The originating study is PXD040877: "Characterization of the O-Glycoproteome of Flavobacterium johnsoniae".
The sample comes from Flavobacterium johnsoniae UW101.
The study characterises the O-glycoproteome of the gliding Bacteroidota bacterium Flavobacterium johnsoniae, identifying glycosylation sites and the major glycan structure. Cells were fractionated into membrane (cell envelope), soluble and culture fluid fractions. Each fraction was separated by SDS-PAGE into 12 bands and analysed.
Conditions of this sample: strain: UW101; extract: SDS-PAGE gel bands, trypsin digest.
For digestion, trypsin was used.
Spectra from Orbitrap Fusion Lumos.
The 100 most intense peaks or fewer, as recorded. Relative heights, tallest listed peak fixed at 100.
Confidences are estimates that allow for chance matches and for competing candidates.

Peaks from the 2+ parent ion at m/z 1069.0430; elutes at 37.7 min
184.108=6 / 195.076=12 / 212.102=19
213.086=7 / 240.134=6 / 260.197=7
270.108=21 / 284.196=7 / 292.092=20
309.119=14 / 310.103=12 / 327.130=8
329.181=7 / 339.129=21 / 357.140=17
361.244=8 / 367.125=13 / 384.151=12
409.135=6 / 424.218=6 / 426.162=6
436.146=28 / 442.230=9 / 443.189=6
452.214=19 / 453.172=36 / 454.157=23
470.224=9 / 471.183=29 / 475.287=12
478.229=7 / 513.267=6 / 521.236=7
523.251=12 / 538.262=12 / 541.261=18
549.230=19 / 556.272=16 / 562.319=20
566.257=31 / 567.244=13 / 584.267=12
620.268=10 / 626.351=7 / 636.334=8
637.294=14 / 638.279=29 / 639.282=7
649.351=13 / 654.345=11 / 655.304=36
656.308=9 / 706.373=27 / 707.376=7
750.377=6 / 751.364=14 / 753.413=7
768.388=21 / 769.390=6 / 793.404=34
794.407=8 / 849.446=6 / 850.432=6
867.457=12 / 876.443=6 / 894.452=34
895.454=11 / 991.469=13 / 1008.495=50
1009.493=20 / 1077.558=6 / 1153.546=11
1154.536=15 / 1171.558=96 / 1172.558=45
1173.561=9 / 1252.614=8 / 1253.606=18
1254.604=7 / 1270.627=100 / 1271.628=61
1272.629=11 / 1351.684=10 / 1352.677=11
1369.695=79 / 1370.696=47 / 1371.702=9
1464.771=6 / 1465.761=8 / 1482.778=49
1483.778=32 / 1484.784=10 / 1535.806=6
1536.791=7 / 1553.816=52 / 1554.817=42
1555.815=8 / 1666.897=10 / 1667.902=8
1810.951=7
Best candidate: NPDGSIALVVYNTSGSSNTIK
Estimated confidence: secure, 99%
PTMs: none
Elemental formula: C91H149N25O34
Monoisotopic mass: 2136.0699 Da
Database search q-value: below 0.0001
Protein: Candidate beta-glycosidase glycoside hydrolase family 5 (Fjoh_1905, A5FIN0)
Order not shown by the fragments: N1-P2, I20-K21
Identified fragments:
260.197	y2
361.244	y3
475.287	y4
562.319	y5
649.351	y6
706.373	y7
793.404	y8
894.452	y9
1008.495	y10
1171.558	y11
1270.627	y12
1369.695	y13
1482.778	y14
1553.816	y15
1666.897	y16
1810.951	y18
212.102	b2
327.130	b3
384.151	b4
471.183	b5
584.267	b6
655.304	b7
768.388	b8
867.457	b9
876.443	y9-18
991.469	y10-17
1153.546	y11-18
1154.536	y11-17
1252.614	y12-18
1253.606	y12-17
1351.684	y13-18
1352.677	y13-17
1464.771	y14-18
1465.761	y14-17
1535.806	y15-18
1536.791	y15-17
195.076	b2-17
309.119	b3-18
310.103	b3-17
367.125	b4-17
453.172	b5-18
454.157	b5-17
566.257	b6-18
567.244	b6-17
637.294	b7-18
638.279	b7-17
750.377	b8-18
751.364	b8-17
849.446	b9-18
850.432	b9-17
184.108	a2
443.189	a5
556.272	a6
213.086	int PD
270.108	int PDG
284.196	int ALV
329.181	int NTI
357.140	int PDGS
470.224	int PDGSI
478.229	int VYNT
541.261	int PDGSIA
639.282	b7-17 isotope
656.308	b7 isotope
707.376	y7 isotope
769.390	b8 isotope
794.407	y8 isotope
895.454	y9 isotope
1009.493	y10 isotope
1172.558	y11 isotope
1173.561	y11 2nd isotope
1254.604	y12-17 isotope
1271.628	y12 isotope
1272.629	y12 2nd isotope
1370.696	y13 isotope
1371.702	y13 2nd isotope
1483.778	y14 isotope
1484.784	y14 2nd isotope
1554.817	y15 isotope
1555.815	y15 2nd isotope
1667.902	y16 isotope